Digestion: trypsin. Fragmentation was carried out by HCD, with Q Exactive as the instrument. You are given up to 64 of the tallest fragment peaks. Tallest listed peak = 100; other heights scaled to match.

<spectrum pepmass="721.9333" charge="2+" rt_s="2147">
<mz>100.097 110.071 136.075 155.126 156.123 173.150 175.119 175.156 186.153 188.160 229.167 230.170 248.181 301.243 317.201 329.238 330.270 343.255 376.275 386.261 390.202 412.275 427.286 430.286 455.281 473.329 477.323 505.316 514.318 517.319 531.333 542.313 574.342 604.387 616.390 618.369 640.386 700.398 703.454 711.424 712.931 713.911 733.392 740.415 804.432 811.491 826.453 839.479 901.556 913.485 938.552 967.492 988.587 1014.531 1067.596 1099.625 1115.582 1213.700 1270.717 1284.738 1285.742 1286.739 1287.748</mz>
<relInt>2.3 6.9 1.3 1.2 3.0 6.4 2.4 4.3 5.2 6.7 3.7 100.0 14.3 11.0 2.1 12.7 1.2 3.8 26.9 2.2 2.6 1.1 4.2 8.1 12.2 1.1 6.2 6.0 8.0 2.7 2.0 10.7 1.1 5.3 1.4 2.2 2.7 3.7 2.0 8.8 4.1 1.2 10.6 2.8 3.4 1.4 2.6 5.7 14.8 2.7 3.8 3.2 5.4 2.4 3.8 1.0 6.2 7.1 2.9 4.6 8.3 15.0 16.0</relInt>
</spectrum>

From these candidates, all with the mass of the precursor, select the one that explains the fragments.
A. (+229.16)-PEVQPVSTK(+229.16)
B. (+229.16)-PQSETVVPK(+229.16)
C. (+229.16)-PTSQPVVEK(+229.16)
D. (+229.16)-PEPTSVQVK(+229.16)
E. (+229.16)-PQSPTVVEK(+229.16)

E = (+229.16)-PQSPTVVEK(+229.16). Per candidate, the matched b and y ions number 3 for A, 7 for B, 8 for C, 2 for D and 12 for E.

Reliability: 99%
Explained peaks: 376.275 y(1)+ | 505.316 y(2)+ | 604.387 y(3)+ | 703.454 y(4)+ | 901.556 y(6)+ | 988.587 y(7)+ | 455.281 b(2)+ | 542.313 b(3)+ | 740.415 b(5)+ | 839.479 b(6)+ | 938.552 b(7)+ | 1067.596 b(8)+ | 1099.625 y(8)-NH3+ | 427.286 a(2)+ | 514.318 a(3)+ | 811.491 a(6)+ | 712.931 parent-H2O++ | 230.170 intact tag